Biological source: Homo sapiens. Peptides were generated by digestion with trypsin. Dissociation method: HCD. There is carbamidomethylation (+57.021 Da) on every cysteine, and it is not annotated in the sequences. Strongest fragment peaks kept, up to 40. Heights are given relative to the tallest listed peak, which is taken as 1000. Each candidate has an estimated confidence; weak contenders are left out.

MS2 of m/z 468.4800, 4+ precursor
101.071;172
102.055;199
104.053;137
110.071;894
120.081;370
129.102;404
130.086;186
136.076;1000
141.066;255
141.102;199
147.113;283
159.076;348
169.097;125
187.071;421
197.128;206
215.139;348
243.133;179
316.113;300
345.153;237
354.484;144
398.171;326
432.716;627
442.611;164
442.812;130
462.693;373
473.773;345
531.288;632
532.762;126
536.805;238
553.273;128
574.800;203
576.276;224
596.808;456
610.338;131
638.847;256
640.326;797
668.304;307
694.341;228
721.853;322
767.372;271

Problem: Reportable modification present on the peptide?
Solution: Modifications to report: none.

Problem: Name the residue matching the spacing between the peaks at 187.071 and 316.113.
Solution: The spacing comes out at 129.042. That corresponds to glutamate (E), residue mass 129.043.

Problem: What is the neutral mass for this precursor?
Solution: 1869.891 Da [(m/z − 1.00728) × 4].

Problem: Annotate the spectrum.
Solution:
y1 147.113
y8++ 473.773
y9++ 531.288
y10++ 596.808
y11++ 640.326
y12++ 721.853
b2 187.071
b3 316.113
y1-H2O 129.102
y1-NH3 130.086
a2 159.076
internal EI-CO 215.139
internal EI 243.133
immonium E 102.055
immonium M 104.053
immonium Y 136.076

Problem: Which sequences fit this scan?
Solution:
  GEEIYSMDEGIRTRSK | near certain, 99%

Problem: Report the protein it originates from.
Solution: Importin-9 (IPO9, Q96P70), residues 885 to 900.

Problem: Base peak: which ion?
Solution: mz=136.076; ion=immonium Y; description=the immonium ion of tyrosine